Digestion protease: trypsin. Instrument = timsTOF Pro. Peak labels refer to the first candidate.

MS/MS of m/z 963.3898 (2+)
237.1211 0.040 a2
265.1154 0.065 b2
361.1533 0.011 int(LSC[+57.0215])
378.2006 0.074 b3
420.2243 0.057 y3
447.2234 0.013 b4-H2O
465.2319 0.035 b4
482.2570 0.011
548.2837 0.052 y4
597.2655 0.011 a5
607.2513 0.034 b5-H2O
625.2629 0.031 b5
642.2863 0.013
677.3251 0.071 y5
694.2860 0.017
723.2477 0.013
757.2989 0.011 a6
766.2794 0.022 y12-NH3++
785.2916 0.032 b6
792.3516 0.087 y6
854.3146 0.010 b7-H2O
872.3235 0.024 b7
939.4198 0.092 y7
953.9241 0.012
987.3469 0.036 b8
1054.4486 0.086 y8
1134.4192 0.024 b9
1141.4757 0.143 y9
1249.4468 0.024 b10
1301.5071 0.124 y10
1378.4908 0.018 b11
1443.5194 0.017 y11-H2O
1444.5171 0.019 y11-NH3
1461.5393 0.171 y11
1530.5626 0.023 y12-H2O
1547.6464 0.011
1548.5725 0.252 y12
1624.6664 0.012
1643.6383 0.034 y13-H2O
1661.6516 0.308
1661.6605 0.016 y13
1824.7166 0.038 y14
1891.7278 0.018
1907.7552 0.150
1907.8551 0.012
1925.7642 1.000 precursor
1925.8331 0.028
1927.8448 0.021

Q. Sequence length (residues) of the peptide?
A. Residue count: 15.

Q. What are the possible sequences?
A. TYLSC[+57.0215]C[+57.0215]SDFDEQC[+57.0215]LK (high)

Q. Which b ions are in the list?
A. b2, b3, b4, b5, b6, b7, b8, b9, b10 and b11.